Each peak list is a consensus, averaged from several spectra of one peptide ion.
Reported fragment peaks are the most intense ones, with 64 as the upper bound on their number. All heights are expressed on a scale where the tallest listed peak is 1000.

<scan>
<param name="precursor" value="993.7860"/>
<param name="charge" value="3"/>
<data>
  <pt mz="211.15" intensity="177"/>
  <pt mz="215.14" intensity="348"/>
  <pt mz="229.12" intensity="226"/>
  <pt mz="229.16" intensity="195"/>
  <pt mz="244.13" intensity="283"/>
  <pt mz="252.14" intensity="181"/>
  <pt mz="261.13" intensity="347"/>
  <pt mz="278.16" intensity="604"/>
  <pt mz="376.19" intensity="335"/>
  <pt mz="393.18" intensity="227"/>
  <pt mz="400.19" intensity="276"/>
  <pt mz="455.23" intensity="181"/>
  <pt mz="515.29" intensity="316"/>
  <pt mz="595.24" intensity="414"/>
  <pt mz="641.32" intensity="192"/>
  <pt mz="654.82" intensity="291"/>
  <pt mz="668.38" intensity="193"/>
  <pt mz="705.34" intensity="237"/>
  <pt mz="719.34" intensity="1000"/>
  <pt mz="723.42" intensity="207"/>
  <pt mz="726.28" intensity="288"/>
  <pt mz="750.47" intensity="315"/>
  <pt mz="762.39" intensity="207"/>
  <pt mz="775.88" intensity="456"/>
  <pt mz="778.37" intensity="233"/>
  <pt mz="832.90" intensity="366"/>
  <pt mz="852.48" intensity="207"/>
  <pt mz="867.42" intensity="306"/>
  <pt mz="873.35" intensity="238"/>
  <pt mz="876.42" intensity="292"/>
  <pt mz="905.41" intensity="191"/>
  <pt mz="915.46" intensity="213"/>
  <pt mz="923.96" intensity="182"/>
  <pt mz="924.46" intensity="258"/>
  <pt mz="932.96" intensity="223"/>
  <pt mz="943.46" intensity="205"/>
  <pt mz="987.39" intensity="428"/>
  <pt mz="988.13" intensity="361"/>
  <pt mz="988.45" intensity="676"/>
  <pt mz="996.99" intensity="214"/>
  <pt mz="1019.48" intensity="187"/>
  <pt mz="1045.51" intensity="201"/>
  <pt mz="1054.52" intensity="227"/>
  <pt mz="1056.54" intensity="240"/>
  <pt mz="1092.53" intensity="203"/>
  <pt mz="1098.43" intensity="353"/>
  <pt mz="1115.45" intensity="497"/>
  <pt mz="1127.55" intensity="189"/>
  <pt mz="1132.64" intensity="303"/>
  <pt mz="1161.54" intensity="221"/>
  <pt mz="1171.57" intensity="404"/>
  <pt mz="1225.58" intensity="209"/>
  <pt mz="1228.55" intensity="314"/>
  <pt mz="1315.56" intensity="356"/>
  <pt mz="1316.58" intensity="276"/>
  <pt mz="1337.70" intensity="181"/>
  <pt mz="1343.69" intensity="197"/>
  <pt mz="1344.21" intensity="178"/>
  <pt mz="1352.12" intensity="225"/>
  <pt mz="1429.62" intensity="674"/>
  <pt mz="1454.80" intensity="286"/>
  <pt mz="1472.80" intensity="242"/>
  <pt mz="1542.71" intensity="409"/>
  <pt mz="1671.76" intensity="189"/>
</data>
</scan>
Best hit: DINGMKHFIDHEINSIQNFMSDDMK 0.99
Monoisotopic mass: 2978.3361 Da | Protein: S-adenosylmethionine decarboxylase proenzyme (speD, P0A7F6) | Location: 173-197 | Protein's organism: Escherichia coli
Fragment matches: 719.34 is b12(2+), 1429.62 is y12, 278.16 is y2, 1115.45 is y9, 775.88 is b13(2+), 987.39 is y8, 595.24 is y5, 1542.71 is y13, 1171.57 is b10, 832.90 is b14(2+), 1098.43 is y9-17, 261.13 is y2-17, 376.19 is FID internal, 1228.55 is y10, 867.42 is b15-18(2+), 876.42 is b15(2+), 654.82 is b11(2+), 726.28 is y6, 400.19 is b4, 924.46 is b16-17(2+), 1056.54 is b9, 873.35 is y7, 778.37 is b7-18, 393.18 is y3, 229.12 is b2, 932.96 is b16(2+), 996.99 is b17(2+), 915.46 is a8, 943.46 is b8, 1671.76 is y14, 1127.55 is b19(2+), 923.96 is b16-18(2+)

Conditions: The sample is from Escherichia coli. Note that fragmentation was by HCD.